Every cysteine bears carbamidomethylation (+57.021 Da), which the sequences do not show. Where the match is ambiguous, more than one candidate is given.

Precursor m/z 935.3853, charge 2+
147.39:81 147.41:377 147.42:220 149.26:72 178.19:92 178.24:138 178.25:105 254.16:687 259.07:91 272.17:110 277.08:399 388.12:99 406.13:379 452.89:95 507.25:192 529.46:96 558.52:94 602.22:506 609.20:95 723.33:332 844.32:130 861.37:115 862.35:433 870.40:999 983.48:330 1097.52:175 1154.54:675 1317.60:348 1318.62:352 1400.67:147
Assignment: M[Oxidation]EEM[Oxidation]YGNIFSETGSSR [99%]
Elemental formula: C76H116N20O31S2; Cleavages seen: 9 of 15; Protein: Phospholipase B-like (LOC113499113, A0A7E5W3S0); Protein positions: 481-496; Observed mass: 1868.756 Da
What each peak is:
147.39 81 ?
147.41 377 ?
147.42 220 ?
149.26 72 ?
178.19 92 ?
178.24 138 ?
178.25 105 ?
254.16 687 ?
259.07 91 b2-H2O+
272.17 110 ?
277.08 399 b2+
388.12 99 b3-H2O+
406.13 379 b3+
452.89 95 ?
507.25 192 y5+
529.46 96 ?
558.52 94 ?
602.22 506 ?
609.20 95 ?
723.33 332 y7+
844.32 130 ?
861.37 115 ?
862.35 433 ?
870.40 999 y8+
983.48 330 y9+
1097.52 175 y10+
1154.54 675 y11+
1317.60 348 y12+
1318.62 352 y12+ 13C
1400.67 147 ?

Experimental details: The study's record names Spodoptera frugiperda and Trichoplusia ni. Sample conditions: strain: High Five; material: cells; extract: tryptic peptides, high pH reversed-phase prefractionated; method: MaxQuant Andromeda peak list, HCD FTMS. The peptides come from proteins digested with trypsin. The software merged each recognised isotope cluster into one peak at charge 1.